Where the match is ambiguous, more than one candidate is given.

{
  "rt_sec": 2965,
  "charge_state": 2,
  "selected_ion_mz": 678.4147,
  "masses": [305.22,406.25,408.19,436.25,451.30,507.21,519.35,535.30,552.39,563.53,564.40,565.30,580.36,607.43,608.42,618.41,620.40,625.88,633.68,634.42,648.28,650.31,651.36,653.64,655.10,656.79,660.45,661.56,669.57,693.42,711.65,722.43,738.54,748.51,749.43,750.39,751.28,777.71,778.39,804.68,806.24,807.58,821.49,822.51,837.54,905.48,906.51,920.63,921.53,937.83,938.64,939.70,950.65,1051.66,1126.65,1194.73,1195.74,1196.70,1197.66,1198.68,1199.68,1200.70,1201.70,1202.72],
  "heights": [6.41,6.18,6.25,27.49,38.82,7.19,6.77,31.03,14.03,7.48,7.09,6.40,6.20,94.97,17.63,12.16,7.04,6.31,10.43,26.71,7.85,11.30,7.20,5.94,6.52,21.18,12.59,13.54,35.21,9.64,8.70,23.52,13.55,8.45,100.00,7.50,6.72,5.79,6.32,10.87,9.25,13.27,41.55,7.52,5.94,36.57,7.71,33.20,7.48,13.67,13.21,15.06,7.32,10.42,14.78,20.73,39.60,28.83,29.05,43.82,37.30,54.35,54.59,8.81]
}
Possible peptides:
#1 [TMTpro]-MVVDGVK[TMTpro]	almost certain
Modifications: a TMTpro tag on the N-terminus and a TMTpro tag on K7 | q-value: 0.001 | Neutral mass: 1354.815 Da | Peptide ends: one end was not made by the enzyme
Ion assignments: a1 at 408.19; b1 at 436.25; y1 at 451.30; a2 at 507.21; b2 at 535.30; y3 at 607.43; y3 isotope at 608.42; b3 at 634.42; p-H2O^2 at 669.57; y4 at 722.43; b4 at 749.43; b4 isotope at 750.39; a5 at 778.39; y5 at 821.49; y5 isotope at 822.51; b6 at 905.48; b6 isotope at 906.51; y6 at 920.63; y6 isotope at 921.53

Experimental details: Species sampled: Homo sapiens. Experimental condition: material: retina (macular punch inferior to fovea); mixed in multiplex: post-mortem interval 12 h and 18 h, 7 donors; fraction: high pH fraction 29% acetonitrile. The digest was prepared with trypsin. Which instrument and fragmentation? Orbitrap Eclipse and CID. Fragments were measured at unit resolution, so match them within 0.5 m/z.